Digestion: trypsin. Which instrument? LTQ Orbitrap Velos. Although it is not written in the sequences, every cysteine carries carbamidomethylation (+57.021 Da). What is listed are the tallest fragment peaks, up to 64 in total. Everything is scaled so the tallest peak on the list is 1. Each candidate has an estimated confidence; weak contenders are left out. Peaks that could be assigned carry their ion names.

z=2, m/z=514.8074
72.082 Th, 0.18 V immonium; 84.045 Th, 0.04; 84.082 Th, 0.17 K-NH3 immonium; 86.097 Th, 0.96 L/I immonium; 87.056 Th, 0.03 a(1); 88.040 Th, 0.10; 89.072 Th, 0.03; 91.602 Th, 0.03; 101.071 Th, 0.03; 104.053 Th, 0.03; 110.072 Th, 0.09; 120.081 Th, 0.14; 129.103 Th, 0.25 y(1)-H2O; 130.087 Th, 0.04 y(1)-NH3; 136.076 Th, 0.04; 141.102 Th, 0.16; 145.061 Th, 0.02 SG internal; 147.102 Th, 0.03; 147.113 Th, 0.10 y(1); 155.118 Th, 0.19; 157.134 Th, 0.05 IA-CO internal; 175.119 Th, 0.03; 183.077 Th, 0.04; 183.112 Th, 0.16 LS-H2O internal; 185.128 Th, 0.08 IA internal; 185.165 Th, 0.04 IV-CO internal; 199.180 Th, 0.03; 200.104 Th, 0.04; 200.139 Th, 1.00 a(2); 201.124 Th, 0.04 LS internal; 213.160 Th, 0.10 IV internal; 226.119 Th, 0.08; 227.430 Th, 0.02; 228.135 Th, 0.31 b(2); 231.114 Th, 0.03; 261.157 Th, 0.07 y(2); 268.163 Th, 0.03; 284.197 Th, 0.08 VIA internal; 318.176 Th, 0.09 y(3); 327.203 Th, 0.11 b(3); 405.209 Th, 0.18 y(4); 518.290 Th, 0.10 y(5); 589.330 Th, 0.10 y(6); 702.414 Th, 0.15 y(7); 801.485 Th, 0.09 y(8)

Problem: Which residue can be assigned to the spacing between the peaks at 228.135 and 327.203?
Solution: Taking the difference yields 99.068, in agreement with valine (V), residue mass 99.068.

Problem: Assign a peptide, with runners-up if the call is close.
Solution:
- NIVIALSGNK [99%]

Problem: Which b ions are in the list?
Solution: b2 and b3.

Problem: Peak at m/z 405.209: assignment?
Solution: The ion observed at m/z 405.209 is y(4). It represents the last 4 residues (SGNK), charge 1+.